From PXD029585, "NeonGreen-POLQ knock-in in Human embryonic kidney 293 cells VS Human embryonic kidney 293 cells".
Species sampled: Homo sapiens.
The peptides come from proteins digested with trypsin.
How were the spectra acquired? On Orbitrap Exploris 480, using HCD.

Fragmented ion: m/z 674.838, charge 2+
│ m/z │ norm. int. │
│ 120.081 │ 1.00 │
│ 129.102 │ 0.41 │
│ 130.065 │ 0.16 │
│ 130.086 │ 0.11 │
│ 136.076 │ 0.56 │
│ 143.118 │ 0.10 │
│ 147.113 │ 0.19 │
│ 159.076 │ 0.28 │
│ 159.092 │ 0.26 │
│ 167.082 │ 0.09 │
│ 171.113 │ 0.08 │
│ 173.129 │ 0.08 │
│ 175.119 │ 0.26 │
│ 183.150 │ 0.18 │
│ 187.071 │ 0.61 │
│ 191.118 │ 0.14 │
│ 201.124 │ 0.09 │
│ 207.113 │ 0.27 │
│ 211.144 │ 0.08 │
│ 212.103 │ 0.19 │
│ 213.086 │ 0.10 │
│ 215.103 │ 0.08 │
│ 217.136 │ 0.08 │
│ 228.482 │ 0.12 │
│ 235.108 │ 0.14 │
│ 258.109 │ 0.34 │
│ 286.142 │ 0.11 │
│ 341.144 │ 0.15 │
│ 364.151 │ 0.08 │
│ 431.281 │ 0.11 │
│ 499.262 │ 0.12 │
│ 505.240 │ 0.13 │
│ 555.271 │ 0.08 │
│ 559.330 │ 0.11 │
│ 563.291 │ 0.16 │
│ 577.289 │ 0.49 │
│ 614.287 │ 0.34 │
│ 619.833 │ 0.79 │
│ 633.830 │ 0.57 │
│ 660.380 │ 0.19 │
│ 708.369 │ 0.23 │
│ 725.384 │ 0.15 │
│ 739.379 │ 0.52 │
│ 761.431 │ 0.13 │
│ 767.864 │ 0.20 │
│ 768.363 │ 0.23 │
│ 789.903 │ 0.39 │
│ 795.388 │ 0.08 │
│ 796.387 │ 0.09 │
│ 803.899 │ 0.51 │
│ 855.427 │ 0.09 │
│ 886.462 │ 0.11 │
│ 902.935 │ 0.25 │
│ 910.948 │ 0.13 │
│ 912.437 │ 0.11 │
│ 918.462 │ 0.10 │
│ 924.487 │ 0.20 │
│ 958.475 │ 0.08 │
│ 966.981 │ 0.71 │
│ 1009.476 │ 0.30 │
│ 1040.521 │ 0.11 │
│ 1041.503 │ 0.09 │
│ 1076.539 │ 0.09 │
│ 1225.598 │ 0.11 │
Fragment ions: 120.081 (Imm-F), 129.102 (y1-H2O), 130.086 (y1-NH3), 147.113 (y1), 159.092 (Imm-W), 207.113 (a2), 235.108 (b2), 364.151 (b3), 886.462 (y7)
Putative peptide: SFEVGM(ox)LVWHK - 0.55